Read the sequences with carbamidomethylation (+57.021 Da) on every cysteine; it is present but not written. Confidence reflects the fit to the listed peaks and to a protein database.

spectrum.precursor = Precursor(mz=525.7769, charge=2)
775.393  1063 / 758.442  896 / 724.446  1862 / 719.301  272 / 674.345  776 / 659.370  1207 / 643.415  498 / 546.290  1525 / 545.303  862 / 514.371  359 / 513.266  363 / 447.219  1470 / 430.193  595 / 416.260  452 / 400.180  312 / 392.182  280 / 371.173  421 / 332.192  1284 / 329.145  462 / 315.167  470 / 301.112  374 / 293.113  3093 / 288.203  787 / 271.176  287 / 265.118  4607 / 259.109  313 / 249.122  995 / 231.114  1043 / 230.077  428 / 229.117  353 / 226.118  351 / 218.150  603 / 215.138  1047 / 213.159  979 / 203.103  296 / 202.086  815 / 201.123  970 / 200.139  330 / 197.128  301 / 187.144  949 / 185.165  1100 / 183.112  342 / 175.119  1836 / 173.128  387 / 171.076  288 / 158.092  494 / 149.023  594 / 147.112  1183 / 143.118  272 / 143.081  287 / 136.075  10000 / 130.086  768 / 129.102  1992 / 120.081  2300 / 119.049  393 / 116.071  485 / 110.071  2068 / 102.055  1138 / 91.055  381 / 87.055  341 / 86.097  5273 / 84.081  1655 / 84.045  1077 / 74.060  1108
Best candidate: YEVLVDNAK (confidence 99%)
Formula: C47H75N11O16
Calculated monoisotopic mass: 1049.5393 Da
Intensity explained: 64%
Backbone bonds with an ion: 7 of 8
Measured neutral mass: 1049.539 Da
Assigned peaks:
* 136.075 = Y immonium
* 86.097 = L/I immonium
* 265.118 = a2
* 293.113 = b2
* 129.102 = y1-18
* 84.081 = K-17 immonium
* 546.290 = y5
* 447.219 = y4
* 332.192 = y3
* 659.370 = y6
* 147.112 = y1
* 102.055 = E immonium
* 185.165 = internal VL-28
* 84.045 = E-18 immonium
* 213.159 = internal VL
* 201.123 = y2-17
* 758.442 = y7
* 130.086 = y1-17
* 218.150 = y2
* 430.193 = y4-17
* 315.167 = y3-17
* 329.145 = internal VDN
* 230.077 = internal DN
* 301.112 = internal DNA
* 229.117 = internal EV
* 87.055 = N immonium
* 200.139 = y2-18
* 400.180 = internal VDNA
* 392.182 = b3

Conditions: Sampled organism(s): Schistosoma mansoni. Protein digestion was performed with trypsin.